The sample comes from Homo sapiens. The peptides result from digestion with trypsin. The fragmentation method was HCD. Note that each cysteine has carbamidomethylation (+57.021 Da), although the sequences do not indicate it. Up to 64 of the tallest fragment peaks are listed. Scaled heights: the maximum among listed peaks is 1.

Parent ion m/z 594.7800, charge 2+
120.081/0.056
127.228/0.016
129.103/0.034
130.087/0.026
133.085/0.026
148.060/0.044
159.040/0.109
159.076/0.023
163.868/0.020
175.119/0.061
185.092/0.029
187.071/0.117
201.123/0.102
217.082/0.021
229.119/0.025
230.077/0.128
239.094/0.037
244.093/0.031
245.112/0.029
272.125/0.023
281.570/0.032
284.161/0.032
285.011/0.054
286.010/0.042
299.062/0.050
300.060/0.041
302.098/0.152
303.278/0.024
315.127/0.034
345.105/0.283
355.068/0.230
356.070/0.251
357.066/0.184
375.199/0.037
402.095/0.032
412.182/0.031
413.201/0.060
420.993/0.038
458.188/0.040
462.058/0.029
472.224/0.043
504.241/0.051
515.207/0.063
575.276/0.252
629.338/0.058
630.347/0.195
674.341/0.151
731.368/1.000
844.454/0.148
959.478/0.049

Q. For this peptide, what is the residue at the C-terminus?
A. It is arginine (R).

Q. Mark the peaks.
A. 175.119: y1 | 375.199: y3 | 504.241: y4 | 575.276: y5 | 674.341: y6 | 731.368: y7 | 844.454: y8 | 959.478: y9 | 159.040: b1 | 230.077: b2 | 345.105: b3 | 458.188: b4 | 515.207: b5 | 159.076: internal-AD-28 | 187.071: internal-AD | 201.123: internal-DI-28 | 229.119: internal-DI | 272.125: internal-AEA

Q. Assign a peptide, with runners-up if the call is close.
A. (carb)-DADIGVAEAER (almost certain)